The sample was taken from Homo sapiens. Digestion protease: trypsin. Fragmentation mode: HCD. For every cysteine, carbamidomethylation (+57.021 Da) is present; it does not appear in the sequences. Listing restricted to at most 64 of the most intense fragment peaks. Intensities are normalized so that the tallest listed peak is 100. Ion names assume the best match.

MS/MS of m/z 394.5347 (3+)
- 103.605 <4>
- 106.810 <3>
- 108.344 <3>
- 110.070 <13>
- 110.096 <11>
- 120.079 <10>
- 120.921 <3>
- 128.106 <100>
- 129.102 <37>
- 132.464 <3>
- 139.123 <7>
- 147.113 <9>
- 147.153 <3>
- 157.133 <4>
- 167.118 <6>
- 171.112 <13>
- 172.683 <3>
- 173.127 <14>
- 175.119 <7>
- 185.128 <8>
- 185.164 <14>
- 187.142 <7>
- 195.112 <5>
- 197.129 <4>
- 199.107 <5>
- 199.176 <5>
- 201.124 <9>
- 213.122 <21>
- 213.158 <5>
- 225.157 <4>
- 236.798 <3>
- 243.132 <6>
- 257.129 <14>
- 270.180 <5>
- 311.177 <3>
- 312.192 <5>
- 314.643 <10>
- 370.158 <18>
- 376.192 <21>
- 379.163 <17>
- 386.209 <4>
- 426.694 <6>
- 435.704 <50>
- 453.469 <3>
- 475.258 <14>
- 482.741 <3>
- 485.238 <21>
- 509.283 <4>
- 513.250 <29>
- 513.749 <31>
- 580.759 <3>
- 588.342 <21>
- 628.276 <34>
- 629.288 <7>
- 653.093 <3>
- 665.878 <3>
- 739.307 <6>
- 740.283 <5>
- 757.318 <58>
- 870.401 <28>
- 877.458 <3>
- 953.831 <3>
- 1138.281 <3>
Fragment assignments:
H immonium: 110.070
a1+: 128.106
y1+: 175.119
a2+: 185.128
VI-CO internal: 185.164
b2-H2O+: 195.112
b2+: 213.122
VI internal: 213.158
IE internal: 243.132
y4++: 257.129
GVI internal: 270.180
b3+: 312.192
y5++: 314.643
y6-H2O++: 370.158
y3+: 376.192
y6++: 379.163
y7++: 435.704
y8++: 485.238
y4+: 513.250
y9++: 513.749
y5+: 628.276
y6-H2O+: 739.307
y6+: 757.318
y7+: 870.401
Top hit: (ac)-LGVIEDHSNR
Match confidence: 99%
Elemental formula: C49H80N16O18; Calculated monoisotopic mass: 1180.5837 Da; Precursor error: -1.2 ppm